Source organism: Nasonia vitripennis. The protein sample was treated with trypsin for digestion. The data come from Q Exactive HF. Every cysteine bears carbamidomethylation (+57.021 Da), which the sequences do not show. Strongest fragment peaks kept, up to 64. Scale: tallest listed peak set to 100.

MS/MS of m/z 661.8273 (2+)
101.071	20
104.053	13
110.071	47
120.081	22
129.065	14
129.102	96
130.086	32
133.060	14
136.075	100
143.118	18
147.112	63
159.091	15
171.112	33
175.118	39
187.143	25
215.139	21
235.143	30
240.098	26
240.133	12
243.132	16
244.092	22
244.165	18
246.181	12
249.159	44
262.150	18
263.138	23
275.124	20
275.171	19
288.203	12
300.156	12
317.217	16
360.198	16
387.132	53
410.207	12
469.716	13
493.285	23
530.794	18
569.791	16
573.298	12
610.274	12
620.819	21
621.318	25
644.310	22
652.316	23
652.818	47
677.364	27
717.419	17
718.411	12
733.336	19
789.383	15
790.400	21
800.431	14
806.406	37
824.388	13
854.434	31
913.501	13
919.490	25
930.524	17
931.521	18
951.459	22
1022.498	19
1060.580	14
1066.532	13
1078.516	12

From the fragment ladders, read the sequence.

The precursor m/z of 661.8273 at charge 2+ translates to a neutral mass of 1321.640 Da.

y ions in order from the C-terminus, measured from water plus a proton (19.018):
y1 147.112: +128.094 = K
y2 246.181: +99.069 = V
y3 317.217: +71.036 = A
y ion 677.364: +360.147 = unidentified residues
y ion 806.406: +129.042 = E
y ion 919.490: +113.084 = L/I
y ion 1066.532: +147.042 = M(+15.99)
Last y ion to MH+: 256.12 = maybe Q + Q

The steps fix [256.12 Da]M[+15.9949]LE[360.147 Da]AVK, where a mass stands for residues that they leave open. L stands for leucine or isoleucine, which have the same mass.

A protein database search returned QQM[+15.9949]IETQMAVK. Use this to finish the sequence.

256.12 Da is QQ, whose residues add up to 256.117.
360.147 Da is TQM, whose residues add up to 360.147.
Total: 1321.637 Da calculated, 1321.640 Da from the precursor.

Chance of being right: 99%
Peak annotations:
m/z 147.112: y1
m/z 246.181: y2
m/z 317.217: y3
m/z 677.364: y6
m/z 806.406: y7
m/z 919.490: y8
m/z 1066.532: y9
m/z 129.102: y1-H2O
m/z 130.086: y1-NH3
m/z 789.383: y7-NH3
m/z 240.098: b2-NH3
m/z 387.132: b3-NH3
m/z 101.071: a1
m/z 652.818: p-H2O²⁺
m/z 104.053: imm. M